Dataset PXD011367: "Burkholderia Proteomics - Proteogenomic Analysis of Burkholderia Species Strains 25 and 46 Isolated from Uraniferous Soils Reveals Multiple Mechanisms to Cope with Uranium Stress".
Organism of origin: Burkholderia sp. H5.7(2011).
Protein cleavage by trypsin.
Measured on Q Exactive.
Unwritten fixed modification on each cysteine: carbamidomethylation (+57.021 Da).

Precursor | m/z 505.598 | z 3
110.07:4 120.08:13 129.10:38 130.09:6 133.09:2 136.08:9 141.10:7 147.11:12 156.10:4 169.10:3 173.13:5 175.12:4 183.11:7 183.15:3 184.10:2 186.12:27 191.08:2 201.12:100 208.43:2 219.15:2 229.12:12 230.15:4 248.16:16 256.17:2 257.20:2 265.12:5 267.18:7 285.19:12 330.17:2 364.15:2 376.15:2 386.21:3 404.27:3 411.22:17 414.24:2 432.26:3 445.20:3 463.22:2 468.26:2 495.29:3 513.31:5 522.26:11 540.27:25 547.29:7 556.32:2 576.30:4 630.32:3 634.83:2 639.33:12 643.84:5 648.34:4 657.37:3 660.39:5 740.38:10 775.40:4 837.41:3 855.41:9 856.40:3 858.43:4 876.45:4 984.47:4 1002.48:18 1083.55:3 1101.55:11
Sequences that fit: {"DLGKVFDTVEYTK": "very high, 99%"}
Mods: none
Molecular formula: C69H107N15O23
Bond coverage: 10 of 12
Precursor neutral mass: 1513.772 Da
Stretches of unproven order: D1-L2, G3-K4
Identified fragments: {"y1 +K": 147.11, "y2 +T": 248.16, "y3 +Y": 411.22, "y4 +E": 540.27, "y5 +V": 639.33, "y6 +T": 740.38, "y7 +D": 855.41, "y8 +F": 1002.48, "y9 +V": 1101.55, "y11++ +GK": 643.84, "b2 +DL": 229.12, "b4 +GK": 414.24, "b5 +V": 513.31, "b7 +FD": 775.40, "b8 +T": 876.45, "y1-H2O": 129.10, "y1-NH3": 130.09, "y2-H2O": 230.15, "y4-H2O": 522.26, "y7-H2O": 837.41, "y8-H2O": 984.47, "y9-H2O": 1083.55, "y11-H2O++": 634.83, "b5-H2O": 495.29, "b8-H2O": 858.43, "a2": 201.12, "GK internal": 186.12, "YT internal": 265.12, "GKV internal": 285.19, "TVE internal": 330.17, "FDT internal": 364.15, "GKVF internal": 432.26, "VFDT internal": 463.22, "F immonium": 120.08, "Y immonium": 136.08}